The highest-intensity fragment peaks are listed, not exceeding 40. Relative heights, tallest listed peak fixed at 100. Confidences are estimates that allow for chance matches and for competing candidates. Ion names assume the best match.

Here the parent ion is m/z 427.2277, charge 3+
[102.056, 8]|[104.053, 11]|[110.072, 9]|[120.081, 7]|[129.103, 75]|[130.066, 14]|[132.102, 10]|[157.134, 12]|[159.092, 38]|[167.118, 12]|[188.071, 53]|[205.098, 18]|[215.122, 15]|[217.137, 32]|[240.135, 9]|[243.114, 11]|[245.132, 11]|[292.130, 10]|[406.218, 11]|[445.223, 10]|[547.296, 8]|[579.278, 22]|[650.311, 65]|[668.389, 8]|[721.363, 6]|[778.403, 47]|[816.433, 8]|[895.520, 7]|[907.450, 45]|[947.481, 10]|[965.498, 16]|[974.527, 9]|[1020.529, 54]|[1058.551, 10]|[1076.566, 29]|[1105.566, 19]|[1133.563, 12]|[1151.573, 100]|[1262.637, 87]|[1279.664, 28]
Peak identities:
| m/z | ion |
|---|---|
| 205.098 | y1 |
| 292.130 | y2 |
| 579.278 | y4 |
| 650.311 | y5 |
| 778.403 | y6 |
| 907.450 | y7 |
| 1020.529 | y8 |
| 1151.573 | y9 |
| 445.223 | y7-H2O(2+) |
| 1133.563 | y9-H2O |
| 243.114 | b2-NH3 |
| 1058.551 | b9-NH3 |
| 1279.664 | precursor |
| 217.137 | internal ML-CO |
| 245.132 | internal ML |
| 102.056 | immonium E |
| 104.053 | immonium M |
| 159.092 | immonium W |
Suggested sequence: KMLEKARMSW - firm
Modifications: none
Calculated monoisotopic mass: 1278.6577 Da
Error: +2.8 ppm
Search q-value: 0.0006
Protein: Lymphoid-specific helicase (HELLS, Q9NRZ9)
Residues: 47-56
Species: Homo sapiens
Precursor neutral mass: 1278.661 Da

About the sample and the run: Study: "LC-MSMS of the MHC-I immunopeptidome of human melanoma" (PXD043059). The sample was taken from Homo sapiens. These peptides were analyzed without prior protease digestion. Mass spectrometer: orbitrap.